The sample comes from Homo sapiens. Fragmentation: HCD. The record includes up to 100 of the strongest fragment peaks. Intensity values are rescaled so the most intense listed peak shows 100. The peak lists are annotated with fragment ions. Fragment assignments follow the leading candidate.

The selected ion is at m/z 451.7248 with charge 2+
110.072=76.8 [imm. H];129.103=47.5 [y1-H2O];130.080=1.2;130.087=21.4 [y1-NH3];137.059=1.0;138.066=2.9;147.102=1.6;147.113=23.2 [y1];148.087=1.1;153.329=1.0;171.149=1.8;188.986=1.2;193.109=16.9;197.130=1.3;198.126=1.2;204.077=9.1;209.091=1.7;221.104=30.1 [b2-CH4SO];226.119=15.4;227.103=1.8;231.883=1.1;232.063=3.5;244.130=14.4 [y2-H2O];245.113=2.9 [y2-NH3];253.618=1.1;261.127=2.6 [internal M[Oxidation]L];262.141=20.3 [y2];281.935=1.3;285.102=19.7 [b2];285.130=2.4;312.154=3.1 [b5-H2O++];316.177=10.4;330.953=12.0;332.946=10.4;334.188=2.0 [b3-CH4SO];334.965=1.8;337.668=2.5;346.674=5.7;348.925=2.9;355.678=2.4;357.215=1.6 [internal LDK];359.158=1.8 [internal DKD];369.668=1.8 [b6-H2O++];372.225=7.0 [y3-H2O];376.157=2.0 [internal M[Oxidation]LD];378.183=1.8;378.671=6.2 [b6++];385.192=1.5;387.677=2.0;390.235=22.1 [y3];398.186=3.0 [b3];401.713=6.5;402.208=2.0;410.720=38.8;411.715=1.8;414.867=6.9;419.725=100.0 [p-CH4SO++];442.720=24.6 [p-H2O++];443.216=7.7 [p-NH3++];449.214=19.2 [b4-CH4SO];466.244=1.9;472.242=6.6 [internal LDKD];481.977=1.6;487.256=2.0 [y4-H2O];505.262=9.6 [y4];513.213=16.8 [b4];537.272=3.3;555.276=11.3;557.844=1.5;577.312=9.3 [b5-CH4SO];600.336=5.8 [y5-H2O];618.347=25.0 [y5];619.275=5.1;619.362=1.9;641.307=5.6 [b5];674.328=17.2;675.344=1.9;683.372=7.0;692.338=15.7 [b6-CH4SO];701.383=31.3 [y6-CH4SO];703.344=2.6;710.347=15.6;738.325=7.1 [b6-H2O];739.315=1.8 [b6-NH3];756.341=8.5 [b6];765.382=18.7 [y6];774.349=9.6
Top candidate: HM[Oxidation]LDKDK
P(correct): 99%
PTMs: oxidation on M2
Theoretical neutral mass: 901.4328 Da
Error: +2.5 ppm
Matched intensity: 71%
Cleavages seen: 6 of 6
Protein match: Parvalbumin alpha (PVALB, P20472)
Position in protein: 49-55
Precursor neutral mass: 901.435 Da
Order not fixed by the main ion series: none